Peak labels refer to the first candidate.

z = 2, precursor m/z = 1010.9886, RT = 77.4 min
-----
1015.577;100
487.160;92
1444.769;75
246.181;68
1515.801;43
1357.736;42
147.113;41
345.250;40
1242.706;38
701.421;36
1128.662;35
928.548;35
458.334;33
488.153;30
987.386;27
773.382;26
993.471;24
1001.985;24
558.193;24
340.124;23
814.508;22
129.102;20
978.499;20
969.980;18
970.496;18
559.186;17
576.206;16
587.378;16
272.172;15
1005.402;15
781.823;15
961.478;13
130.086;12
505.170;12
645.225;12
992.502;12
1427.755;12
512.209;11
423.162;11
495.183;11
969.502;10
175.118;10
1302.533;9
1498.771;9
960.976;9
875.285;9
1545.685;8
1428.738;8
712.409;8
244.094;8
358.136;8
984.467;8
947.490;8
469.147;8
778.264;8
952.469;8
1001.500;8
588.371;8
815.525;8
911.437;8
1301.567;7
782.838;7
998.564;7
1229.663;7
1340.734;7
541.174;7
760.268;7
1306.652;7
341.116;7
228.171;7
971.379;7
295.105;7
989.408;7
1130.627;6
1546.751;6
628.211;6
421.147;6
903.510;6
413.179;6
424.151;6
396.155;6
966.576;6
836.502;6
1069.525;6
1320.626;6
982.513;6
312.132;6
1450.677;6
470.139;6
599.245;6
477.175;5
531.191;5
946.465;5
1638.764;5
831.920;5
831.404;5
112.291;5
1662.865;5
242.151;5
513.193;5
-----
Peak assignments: 147.113 y1 +K, 246.181 y2 +V, 345.250 y3 +V, 458.334 y4 +L, 587.378 y5 +E, 701.421 y6 +N, 814.508 y7 +L, 928.548 y8 +N, 1015.577 y9 +S, 1128.662 y10 +L, 1242.706 y11 +N, 1357.736 y12 +D, 1444.769 y13 +S, 1515.801 y14 +A, 831.920 y15++ +M(+15.99), 244.094 b3 +EGG, 358.136 b4 +N, 505.170 b5 +M(+15.99), 576.206 b6 +A, 778.264 b8 +SD, 1005.402 b10 +NL, 129.102 y1-H2O, 130.086 y1-NH3, 228.171 y2-H2O, 998.564 y9-NH3, 1427.755 y13-NH3, 1498.771 y14-NH3, 340.124 b4-H2O, 487.160 b5-H2O, 512.209 b6-CH4SO, 558.193 b6-H2O, 559.186 b6-NH3, 599.245 b7-CH4SO, 645.225 b7-H2O, 875.285 b9-NH3, 987.386 b10-H2O, 1302.533 b13-NH3, 477.175 a5, 1001.985 parent-NH3++
Best candidate: EGGNM(+15.99)ASDNLSNLNELVVK selected as M+1 - fairly high
Elemental formula: C82H138N24O33S | Calculated monoisotopic mass: 2018.9579 Da | Intensity explained: 65% | Bonds covered: 16 of 18 | Measured neutral mass: 2019.963 Da (M+1 peak) | Order not fixed by the main ion series: E1-G3

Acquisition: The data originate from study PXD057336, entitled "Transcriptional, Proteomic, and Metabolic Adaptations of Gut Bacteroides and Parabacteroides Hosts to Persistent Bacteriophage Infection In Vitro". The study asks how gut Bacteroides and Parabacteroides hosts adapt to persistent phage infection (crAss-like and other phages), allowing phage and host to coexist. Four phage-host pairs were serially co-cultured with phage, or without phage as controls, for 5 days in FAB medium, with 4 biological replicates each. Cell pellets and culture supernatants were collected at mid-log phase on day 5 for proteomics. Protease: trypsin. Instrument used: Orbitrap Exploris 480. Fragmentation used: HCD.